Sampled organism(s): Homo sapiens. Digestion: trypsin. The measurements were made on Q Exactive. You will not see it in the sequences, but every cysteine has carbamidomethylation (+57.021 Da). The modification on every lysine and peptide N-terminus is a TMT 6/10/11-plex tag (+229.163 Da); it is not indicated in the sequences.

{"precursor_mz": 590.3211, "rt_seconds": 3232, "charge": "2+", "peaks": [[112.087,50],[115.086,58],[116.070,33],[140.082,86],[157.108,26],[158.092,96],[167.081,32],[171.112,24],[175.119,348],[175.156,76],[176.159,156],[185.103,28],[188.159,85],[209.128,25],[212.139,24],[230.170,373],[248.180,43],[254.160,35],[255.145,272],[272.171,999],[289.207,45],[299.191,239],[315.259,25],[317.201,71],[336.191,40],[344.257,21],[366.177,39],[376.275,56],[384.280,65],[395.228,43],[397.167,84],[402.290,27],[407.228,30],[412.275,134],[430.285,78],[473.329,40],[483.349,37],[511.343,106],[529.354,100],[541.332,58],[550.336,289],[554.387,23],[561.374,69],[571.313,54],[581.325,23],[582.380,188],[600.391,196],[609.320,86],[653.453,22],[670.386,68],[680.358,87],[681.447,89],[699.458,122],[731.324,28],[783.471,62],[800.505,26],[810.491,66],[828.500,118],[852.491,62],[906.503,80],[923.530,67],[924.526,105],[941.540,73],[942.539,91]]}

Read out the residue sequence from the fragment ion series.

The precursor sits at m/z 590.3211 with charge 2+, so the neutral mass is 1178.628 Da.

We read the y series from the C-terminus, starting from water plus a proton (19.018):
y1 175.119: +156.101 = R
y2 272.171: +97.052 = P
y ion 571.313: +299.142 = residues not identified by this step
y ion 670.386: +99.073 = V
y ion 783.471: +113.085 = L/I
From the last y ion to the whole peptide (MH+): 396.16 = S(+79.97) with the terminal +229.16

b ions read from the N-terminal end; the starting point is a proton (1.007):
b1 397.167: +396.160 = S(+79.97) with the terminal +229.16
b3 609.320: +212.153 = a gap that may be L/I + V (this step gives no order)
b4 680.358: +71.038 = A

Joining the ladders at b 680.358 and y 272.171: 228.11 = a gap that may be D + L/I, or E + V, or M + P (this step gives no order)

What the steps support is S[Phospho]LVA[228.11]PR; they leave the rest open. Read L as L or I.

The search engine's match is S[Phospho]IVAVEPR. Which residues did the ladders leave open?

228.11 Da is VE, whose residues add up to 228.111.
Whole peptide: calculated 1178.626 Da, measured 1178.628.

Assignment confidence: high, 99%
Marked peaks:
175.119,y1
272.171,y2
571.313,y5
670.386,y6
783.471,y7
397.167,b1
609.320,b3
680.358,b4
157.108,y1-H2O
158.092,y1-NH3
254.160,y2-H2O
255.145,y2-NH3
412.275,b2-H3PO4
511.343,b3-H3PO4
582.380,b4-H3PO4
681.447,b5-H3PO4
810.491,b6-H3PO4
541.332,precursor-H3PO4++
171.112,internal-VA
112.087,immonium R-NH3
230.170,whole tag